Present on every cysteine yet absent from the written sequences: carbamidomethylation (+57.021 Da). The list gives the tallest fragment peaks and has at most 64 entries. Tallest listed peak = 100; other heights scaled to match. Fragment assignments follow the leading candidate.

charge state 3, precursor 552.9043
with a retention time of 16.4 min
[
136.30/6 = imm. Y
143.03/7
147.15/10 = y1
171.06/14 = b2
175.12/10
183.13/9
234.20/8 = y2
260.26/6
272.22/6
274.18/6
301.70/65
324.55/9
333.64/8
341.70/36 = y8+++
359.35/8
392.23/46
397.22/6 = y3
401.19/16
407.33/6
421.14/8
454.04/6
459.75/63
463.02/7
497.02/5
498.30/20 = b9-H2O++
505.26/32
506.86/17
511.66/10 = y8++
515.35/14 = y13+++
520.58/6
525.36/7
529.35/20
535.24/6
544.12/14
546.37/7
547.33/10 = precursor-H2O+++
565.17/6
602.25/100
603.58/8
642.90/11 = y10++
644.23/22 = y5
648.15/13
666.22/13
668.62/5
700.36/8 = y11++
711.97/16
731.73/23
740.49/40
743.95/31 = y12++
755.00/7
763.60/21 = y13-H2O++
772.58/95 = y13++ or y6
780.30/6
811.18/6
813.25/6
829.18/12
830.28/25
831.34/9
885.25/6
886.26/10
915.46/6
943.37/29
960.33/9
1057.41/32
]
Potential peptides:
- LGSDM[+15.9949]DHLQSCYSK | firm, 99%
Mods: oxidation on M5
Precursor error: -0.5 ppm
Matched intensity: 29%
Bonds covered: 9 of 13
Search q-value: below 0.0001
Taxon: Homo sapiens
Observed mass: 1655.691 Da
Residues the ladder does not order: M5-D6, H7-Q9, S10-C11

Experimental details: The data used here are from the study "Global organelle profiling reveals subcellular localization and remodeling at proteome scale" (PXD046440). The study's record names Homo sapiens and Human coronavirus OC43. Recorded for this sample: strain: HEK293; material: cells. Digestion: trypsin. The measurements used Orbitrap Fusion Lumos as the mass spectrometer and HCD for fragmentation. Low-resolution MS/MS; allow 0.5 m/z on fragment masses.